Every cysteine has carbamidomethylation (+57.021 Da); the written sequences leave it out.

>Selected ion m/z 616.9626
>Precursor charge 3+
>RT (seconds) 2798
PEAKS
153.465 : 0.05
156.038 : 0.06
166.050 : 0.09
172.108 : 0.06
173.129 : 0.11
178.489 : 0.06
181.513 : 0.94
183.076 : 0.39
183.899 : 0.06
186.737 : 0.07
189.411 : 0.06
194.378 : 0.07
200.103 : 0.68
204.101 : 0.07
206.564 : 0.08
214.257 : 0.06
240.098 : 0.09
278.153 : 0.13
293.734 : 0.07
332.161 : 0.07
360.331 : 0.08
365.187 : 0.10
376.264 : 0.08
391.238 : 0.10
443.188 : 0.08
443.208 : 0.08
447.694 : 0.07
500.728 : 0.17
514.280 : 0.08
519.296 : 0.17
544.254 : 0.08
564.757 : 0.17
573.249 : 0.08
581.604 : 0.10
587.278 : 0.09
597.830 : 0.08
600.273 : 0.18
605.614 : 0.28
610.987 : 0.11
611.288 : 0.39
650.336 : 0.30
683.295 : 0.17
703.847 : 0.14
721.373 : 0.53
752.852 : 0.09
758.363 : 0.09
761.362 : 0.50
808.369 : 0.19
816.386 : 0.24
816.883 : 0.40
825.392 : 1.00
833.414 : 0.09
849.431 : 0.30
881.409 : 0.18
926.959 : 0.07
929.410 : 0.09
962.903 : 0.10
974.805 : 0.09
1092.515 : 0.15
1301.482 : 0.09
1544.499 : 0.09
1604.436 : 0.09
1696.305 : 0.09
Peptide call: AQQDKWNEQAMQLMK (0.99)
PTMs: none; Theoretical neutral mass: 1847.8658 Da; Share of listed intensity explained: 57%; Cleavages seen: 10 of 14; Protein: EF-hand domain-containing protein (CHLRE_17g718900v5, A0A2K3CQ62); Residues: 12-26
Peaks accounted for: 172.108 = a2+; 183.076 = b2-NH3+; 200.103 = b2+; 278.153 = y2+; 391.238 = y3+; 443.188 = b4+; 500.728 = b8++; 519.296 = y4+; 544.254 = int(DKWN); 564.757 = b9++; 600.273 = b10++; 611.288 = prec-NH3+++; 650.336 = y5+; 703.847 = y11++; 721.373 = y6+; 752.852 = y12-NH3++; 761.362 = y12++; 816.386 = y13-H2O++; 816.883 = y13-NH3++; 825.392 = y13++; 849.431 = y7+; 1092.515 = y9+

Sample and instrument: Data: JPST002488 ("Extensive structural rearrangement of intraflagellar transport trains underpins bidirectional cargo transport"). Sample from Chlamydomonas reinhardtii. Cleaved with trypsin. Mass spectrometer used: Orbitrap Eclipse.